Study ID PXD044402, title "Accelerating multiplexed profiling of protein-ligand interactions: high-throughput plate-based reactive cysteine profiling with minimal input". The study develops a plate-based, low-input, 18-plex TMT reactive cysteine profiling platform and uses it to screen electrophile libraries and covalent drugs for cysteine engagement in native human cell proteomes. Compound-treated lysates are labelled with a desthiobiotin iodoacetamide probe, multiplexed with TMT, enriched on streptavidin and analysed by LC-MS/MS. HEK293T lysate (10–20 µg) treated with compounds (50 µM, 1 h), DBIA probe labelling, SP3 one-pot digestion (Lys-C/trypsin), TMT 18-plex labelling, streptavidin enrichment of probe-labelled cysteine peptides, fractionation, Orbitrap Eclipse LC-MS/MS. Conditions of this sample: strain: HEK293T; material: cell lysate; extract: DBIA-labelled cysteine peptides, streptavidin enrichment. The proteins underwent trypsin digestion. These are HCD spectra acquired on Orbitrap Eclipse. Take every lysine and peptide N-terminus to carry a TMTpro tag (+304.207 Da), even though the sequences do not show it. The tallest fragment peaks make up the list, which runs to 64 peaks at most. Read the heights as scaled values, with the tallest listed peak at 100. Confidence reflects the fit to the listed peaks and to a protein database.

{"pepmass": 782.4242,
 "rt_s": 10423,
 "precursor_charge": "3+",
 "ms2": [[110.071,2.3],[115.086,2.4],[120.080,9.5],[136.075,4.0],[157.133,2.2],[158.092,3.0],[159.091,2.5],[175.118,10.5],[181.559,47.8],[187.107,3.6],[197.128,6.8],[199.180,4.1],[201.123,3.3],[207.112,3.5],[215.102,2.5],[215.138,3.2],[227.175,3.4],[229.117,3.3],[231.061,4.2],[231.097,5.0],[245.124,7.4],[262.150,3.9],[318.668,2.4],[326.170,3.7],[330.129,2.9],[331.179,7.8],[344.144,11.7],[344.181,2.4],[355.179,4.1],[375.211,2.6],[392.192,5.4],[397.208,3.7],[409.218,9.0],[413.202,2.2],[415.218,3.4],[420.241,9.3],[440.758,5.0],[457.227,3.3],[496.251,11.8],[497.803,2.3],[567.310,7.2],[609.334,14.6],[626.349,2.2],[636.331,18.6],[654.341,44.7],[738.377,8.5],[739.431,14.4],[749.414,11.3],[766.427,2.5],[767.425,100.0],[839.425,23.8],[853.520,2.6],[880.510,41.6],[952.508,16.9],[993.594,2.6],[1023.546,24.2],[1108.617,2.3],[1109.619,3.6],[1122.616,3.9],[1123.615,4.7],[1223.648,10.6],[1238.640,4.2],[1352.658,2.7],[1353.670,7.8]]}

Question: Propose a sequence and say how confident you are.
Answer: DFSLILDDVAITELSFSR
How sure: 0.99
Alternatives: nothing close

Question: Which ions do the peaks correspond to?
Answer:
120.080,imm(F)
158.092,y1-NH3
175.118,y1
187.107,DV-CO internal
197.128,IT-H2O internal
199.180,LI-CO internal
201.123,SL internal
215.102,DV internal
215.138,IT internal
227.175,LI internal
229.117,LD internal
231.061,DD internal
231.097,TE internal
245.124,y2-NH3
262.150,y2
326.170,ITE-H2O internal
330.129,DDV internal
344.144,LDD internal
344.181,ITE internal
392.192,y3-NH3
409.218,y3
415.218,AITE internal
420.241,b1
457.227,ILDD internal
496.251,y4
567.310,b2
609.334,y5
626.349,a3
636.331,b3-H2O
654.341,b3
738.377,y6
739.431,a4
749.414,b4-H2O
767.425,b4
839.425,y7
880.510,b5
952.508,y8
993.594,b6
1023.546,y9
1108.617,b7
1122.616,y10
1123.615,y10 M+1
1223.648,b8
1352.658,y12

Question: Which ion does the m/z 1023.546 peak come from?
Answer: m/z 1023.546 is y9: the last 9 residues (AITELSFSR), charge 1+.

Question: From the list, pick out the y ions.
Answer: y1, y2, y3, y4, y5, y6, y7, y8, y9, y10 and y12.

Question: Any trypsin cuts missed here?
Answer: None.

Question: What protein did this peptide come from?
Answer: Prohibitin-2 (PHB2, Q99623), residues 174 to 191.